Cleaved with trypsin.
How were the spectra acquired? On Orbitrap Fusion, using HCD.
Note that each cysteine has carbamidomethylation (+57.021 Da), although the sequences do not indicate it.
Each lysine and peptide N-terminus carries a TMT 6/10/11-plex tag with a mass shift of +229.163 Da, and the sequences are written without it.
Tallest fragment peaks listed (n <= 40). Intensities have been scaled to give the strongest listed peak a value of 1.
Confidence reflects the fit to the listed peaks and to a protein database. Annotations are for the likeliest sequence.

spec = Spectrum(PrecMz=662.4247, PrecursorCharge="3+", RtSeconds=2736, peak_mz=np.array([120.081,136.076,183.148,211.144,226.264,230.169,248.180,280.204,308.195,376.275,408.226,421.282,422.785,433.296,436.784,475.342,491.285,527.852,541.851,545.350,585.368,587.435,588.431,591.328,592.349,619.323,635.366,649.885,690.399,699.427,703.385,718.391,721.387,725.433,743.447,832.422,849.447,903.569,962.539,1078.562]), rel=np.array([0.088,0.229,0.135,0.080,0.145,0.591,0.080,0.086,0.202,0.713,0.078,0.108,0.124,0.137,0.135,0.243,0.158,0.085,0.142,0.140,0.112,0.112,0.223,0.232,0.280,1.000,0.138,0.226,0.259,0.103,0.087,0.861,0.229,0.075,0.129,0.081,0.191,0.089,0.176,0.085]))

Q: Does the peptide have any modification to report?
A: Modifications to report: none.

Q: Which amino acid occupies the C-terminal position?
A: It is lysine (K).

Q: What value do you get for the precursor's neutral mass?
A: Take the m/z, subtract 1.00728, multiply what remains by 3, and you get 1984.252 Da.

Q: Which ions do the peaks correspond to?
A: intact tag 230.169 | y1 376.275 | b4^2 436.784 | y2 475.342 | b6^2 541.851 | b7^2 585.368 | y3 588.431 | b8^2 649.885 | b9^2 699.427 | y6 903.569

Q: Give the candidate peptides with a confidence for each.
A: KPSTPLSEVIVK (prob. 0.99)

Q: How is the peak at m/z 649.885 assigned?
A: For m/z 649.885, the assignment is b8^2: the first 8 residues (KPSTPLSE), charge 2+.

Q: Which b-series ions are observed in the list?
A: b4, b6, b7, b8 and b9.

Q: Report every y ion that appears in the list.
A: y1, y2, y3 and y6.

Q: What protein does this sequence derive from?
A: DNA topoisomerase 2-binding protein 1 (TOPBP1, Q92547), residues 858 to 869.